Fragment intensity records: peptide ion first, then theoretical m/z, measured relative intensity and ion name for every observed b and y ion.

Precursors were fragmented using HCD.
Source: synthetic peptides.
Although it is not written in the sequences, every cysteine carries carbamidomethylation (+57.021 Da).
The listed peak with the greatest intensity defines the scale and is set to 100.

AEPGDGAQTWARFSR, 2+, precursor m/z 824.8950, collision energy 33
175.119 10 y1
201.087 4 b2
262.151 3 y2
409.219 4 y3
561.794 1 y9²⁺
590.305 99 y10²⁺
636.358 1 y5
647.818 2 y11²⁺
676.329 1 y12²⁺
724.855 100 y13²⁺
726.305 1 b8
789.376 4 y14²⁺
822.437 2 y6
923.485 1 y7
1179.602 1 y10
1474.671 2 b14

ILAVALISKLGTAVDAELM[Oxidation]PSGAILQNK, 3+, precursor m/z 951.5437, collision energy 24
147.113 6 y1
227.175 7 b2
261.156 17 y2
389.214 7 y3
464.267 11 y9²⁺
502.298 13 y4
537.784 10 y10²⁺
590.887 3 b12²⁺
594.326 7 y11²⁺
615.382 5 y5
626.405 6 b13²⁺
675.940 8 b14²⁺
694.366 2 y13²⁺
733.453 6 b15²⁺
743.441 4 y7
768.972 9 b16²⁺
833.493 18 b17²⁺
836.932 4 y16²⁺
890.035 6 b18²⁺
927.526 100 y9
963.553 6 b19²⁺
1074.561 25 y10
1180.766 5 b12
1187.645 8 y11
1251.803 7 b13
1316.688 5 y12
1350.872 9 b14
1665.979 4 b17

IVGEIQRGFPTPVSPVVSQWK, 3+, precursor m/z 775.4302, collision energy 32
147.113 28 y1
213.160 49 b2
333.192 29 y2
399.224 18 b4
422.240 18 y7²⁺
461.251 14 y3
548.283 45 y4
563.816 22 y10²⁺
647.351 46 y5
746.420 15 y6
843.472 89 y7
906.991 21 y16²⁺
930.504 100 y8
963.533 12 y17²⁺
1000.557 71 b9
1029.573 17 y9
1056.565 82 y19²⁺
1097.610 13 b10
1106.100 17 y20²⁺
1126.625 60 y10
1198.658 49 b11

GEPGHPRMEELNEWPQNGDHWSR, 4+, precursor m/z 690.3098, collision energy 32
175.119 17 y1
187.071 32 b2
262.151 13 y2
293.148 14 y4²⁺
436.194 8 y7²⁺
448.230 19 y3
548.750 100 y9²⁺
585.289 26 y4
641.789 38 y10²⁺
674.309 20 b12²⁺
738.830 38 b13²⁺
757.338 15 y6
761.012 14 y18³⁺
858.056 11 y21³⁺
871.381 26 y7
999.439 21 y8
1096.492 86 y9
1292.557 10 b22²⁺

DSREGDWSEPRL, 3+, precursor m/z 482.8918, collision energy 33
132.102 3 y1
193.132 5 y3²⁺
203.066 2 b2
273.119 1 b5²⁺
288.203 2 y2
301.169 1 y5²⁺
330.633 2 b6²⁺
359.167 4 b3
385.256 100 y3
394.208 1 y6²⁺
423.672 2 b7²⁺
467.188 1 b8²⁺
514.298 20 y4
545.231 14 b5
601.330 46 y5
622.805 1 y10²⁺
660.258 49 b6
666.321 1 y11²⁺
846.338 6 b7
933.370 3 b8
1062.412 1 b9

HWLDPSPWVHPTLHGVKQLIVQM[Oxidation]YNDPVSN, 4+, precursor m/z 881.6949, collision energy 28
133.061 16 y1
220.093 40 y2
324.146 37 b2
416.214 14 y4
417.201 3 b7²⁺
437.230 5 b3
531.241 2 y5
552.257 33 b4
628.304 7 b10²⁺
727.354 3 b12²⁺
736.341 4 b6
743.729 3 b19³⁺
781.423 5 b20³⁺
783.896 2 b13²⁺
814.446 8 b21³⁺
832.919 2 y14²⁺
833.394 2 b7
852.426 4 b14²⁺
857.132 5 b22³⁺
882.453 100 y15²⁺
906.144 2 b23³⁺
930.471 5 b16²⁺
979.494 3 y17²⁺
991.508 3 y26³⁺
994.518 2 b17²⁺
998.513 3 b25³⁺
1019.473 3 b8
1036.036 3 y18²⁺
1036.855 14 b26³⁺
1115.089 2 b19²⁺
1118.542 8 b9
1129.571 2 y29³⁺
1171.631 3 b20²⁺
1221.166 3 b21²⁺
1255.601 4 b10
1394.716 2 y24²⁺
1486.758 3 y26²⁺

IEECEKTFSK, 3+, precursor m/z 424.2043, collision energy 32
147.113 72 y1
234.145 100 y2
243.134 21 b2
372.177 2 b3
381.213 40 y3
450.218 65 y7²⁺
482.261 63 y4
514.740 30 y8²⁺
579.261 44 y9²⁺
610.356 51 y5
739.398 46 y6
890.392 3 b7
899.429 59 y7
1028.472 3 y8

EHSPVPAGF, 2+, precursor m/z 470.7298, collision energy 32
166.086 100 y1
223.108 71 y2
226.100 2 b4²⁺
267.109 48 b2
275.635 1 b5²⁺
294.145 10 y3
324.161 9 b6²⁺
354.141 49 b3
359.680 3 b7²⁺
391.198 66 y4
451.194 5 b4
550.262 83 b5
647.315 3 b6
718.352 15 b7
775.373 20 b8

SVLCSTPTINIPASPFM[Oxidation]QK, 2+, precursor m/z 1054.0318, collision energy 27
147.113 6 y1
187.108 6 b2
300.192 10 b3
422.207 4 y3
648.302 8 b6
666.328 26 y5
730.384 9 y13²⁺
753.360 10 y6
824.397 5 y7
904.440 4 y16²⁺
921.450 100 y8
959.487 5 b9
1034.534 12 y9
1073.530 5 b10
1148.577 23 y10
1186.614 15 b11
1261.661 6 y11
1459.761 53 y13
1560.809 4 y14

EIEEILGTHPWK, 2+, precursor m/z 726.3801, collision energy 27
147.113 8 y1
243.134 26 b2
333.192 7 y2
372.177 25 b3
419.732 1 y7²⁺
430.245 57 y3
476.274 3 y8²⁺
501.219 43 b4
540.795 4 y9²⁺
567.304 10 y4
605.317 27 y10²⁺
614.303 27 b5
661.859 7 y11²⁺
668.352 11 y5
725.373 100 y6
727.387 8 b6
784.409 2 b7
838.457 89 y7
885.456 3 b8
951.541 35 y8
1022.515 9 b9
1080.584 25 y9
1209.626 37 y10
1305.647 4 b11

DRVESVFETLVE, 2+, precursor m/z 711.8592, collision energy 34
148.060 62 y1
247.129 91 y2
272.135 3 b2
343.677 4 b6²⁺
360.213 4 y3
371.204 3 b3
417.211 15 b7²⁺
461.261 2 y4
481.733 32 b8²⁺
500.246 15 b4
532.256 40 b9²⁺
587.278 10 b5
590.303 2 y5
686.347 100 b6
833.415 61 b7
962.458 62 b8
1063.505 90 b9
1176.589 83 b10
1275.658 5 b11